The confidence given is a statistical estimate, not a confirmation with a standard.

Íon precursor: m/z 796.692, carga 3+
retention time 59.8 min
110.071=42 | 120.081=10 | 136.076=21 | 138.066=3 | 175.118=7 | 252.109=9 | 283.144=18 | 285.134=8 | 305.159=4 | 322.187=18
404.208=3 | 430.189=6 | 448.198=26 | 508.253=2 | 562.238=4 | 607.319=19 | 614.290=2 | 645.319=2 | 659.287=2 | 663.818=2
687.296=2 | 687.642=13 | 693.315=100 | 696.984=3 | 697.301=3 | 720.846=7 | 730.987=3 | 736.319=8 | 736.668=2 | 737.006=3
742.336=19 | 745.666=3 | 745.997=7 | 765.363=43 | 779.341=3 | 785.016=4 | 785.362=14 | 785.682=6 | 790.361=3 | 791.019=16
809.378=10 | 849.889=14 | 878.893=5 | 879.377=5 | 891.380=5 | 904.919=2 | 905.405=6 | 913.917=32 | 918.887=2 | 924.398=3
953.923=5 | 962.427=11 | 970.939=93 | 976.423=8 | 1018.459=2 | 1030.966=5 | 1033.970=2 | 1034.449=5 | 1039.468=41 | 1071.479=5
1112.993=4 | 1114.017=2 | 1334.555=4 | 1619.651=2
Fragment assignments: 110.071 imm(H), 120.081 imm(F), 136.076 imm(Y), 175.118 y1, 252.109 int. HN, 283.144 a2, 285.134 int. FH, 305.159 y2-NH3, 322.187 y2, 430.189 b3-H2O, 448.198 b3, 508.253 y4, 562.238 b4, 607.319 y5, 614.290 y10++, 663.818 y11++, 693.315 y17+++, 720.846 y12++, 742.336 y18+++, 785.362 y13++, 791.019 p-NH3+++, 809.378 y7, 849.889 y14++, 891.380 b14++, 904.919 y15-H2O++, 905.405 y15-NH3++, 913.917 y15++, 924.398 y8, 962.427 y16-NH3++, 970.939 y16++, 1030.966 y17-NH3++, 1039.468 y17++, 1071.479 y9, 1112.993 y18++
Match: YFHNQEENVRFDSDVGEFR
Assignment confidence: very high
Modified residues: none; Elemental formula: C105H146N30O35; Bond coverage: 16 of 18; Order not fixed by the main ion series: S13-D14, G16-E17

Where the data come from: Organism of origin: Homo sapiens. Precursors were fragmented using HCD.